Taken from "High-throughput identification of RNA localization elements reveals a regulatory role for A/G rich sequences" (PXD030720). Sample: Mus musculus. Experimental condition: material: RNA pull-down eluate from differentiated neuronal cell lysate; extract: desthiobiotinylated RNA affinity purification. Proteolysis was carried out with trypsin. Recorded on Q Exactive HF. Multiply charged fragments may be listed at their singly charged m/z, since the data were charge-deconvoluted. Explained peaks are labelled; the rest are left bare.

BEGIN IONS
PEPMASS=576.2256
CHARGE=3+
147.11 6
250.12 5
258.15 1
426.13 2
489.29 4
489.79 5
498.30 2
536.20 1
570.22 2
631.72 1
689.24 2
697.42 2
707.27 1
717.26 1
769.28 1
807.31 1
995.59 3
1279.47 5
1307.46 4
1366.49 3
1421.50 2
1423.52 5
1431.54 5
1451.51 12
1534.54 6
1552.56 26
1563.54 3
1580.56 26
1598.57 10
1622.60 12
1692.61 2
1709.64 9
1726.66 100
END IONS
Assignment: unknown
Precursor neutral mass: 1725.655 Da